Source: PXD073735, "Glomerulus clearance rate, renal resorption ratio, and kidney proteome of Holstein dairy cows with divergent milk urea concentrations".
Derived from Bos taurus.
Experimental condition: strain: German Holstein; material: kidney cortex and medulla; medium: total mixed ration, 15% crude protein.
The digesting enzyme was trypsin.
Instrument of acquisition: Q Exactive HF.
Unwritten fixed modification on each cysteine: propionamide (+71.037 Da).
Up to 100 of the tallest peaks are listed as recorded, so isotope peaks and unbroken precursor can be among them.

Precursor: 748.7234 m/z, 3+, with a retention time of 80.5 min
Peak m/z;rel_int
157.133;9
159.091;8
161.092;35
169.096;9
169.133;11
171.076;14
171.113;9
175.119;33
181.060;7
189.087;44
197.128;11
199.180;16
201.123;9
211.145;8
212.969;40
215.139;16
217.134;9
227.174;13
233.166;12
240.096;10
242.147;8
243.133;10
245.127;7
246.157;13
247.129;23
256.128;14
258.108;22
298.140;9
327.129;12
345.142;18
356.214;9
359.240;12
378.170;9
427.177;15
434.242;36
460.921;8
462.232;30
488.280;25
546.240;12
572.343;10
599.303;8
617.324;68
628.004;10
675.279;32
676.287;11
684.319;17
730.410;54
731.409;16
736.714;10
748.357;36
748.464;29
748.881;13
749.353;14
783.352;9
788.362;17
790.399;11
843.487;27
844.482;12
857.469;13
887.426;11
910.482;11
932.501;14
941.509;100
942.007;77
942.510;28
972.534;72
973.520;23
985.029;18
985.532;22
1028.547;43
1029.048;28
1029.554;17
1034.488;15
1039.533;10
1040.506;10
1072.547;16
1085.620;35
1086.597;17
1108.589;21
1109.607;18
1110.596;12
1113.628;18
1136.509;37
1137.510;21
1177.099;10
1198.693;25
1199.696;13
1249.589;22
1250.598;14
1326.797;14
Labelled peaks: {"175.12": "y1", "246.16": "y2", "359.24": "y3", "488.28": "y4", "617.32": "y5", "730.41": "y6", "843.49": "y7", "972.53": "y8", "1085.62": "y9", "1198.69": "y10", "1326.80": "y11", "857.47": "y14^2+", "941.51": "y16^2+", "985.03": "y17^2+", "1028.55": "y18^2+", "189.09": "b2", "932.50": "y16-18^2+", "171.08": "b2-18", "258.11": "b3-18", "345.14": "b4-18", "161.09": "a2", "169.10": "int(PA)", "199.18": "int(LI-28)", "215.14": "int(IE-28)", "227.17": "int(LI)", "243.13": "int(IE)", "256.13": "int(SPA)", "298.14": "int(PAE)", "684.32": "int(PAEEEK)", "731.41": "y6 isotope", "942.01": "y16^2+ isotope", "942.51": "y16^2+ 2nd isotope", "985.53": "y17^2+ isotope", "1029.05": "y18^2+ isotope", "1029.55": "y18^2+ 2nd isotope", "1199.70": "y10 isotope"}
Proposed sequence: TSSSPAEEEKLIEILEELAR
Certainty: 99%
Next best: none
Modifications: none
Formula: C96H162N24O37
Calculated monoisotopic mass: 2243.1533 Da
Mass error: -2.2 ppm
Intensity explained: 55%
Precursor neutral mass: 2243.148 Da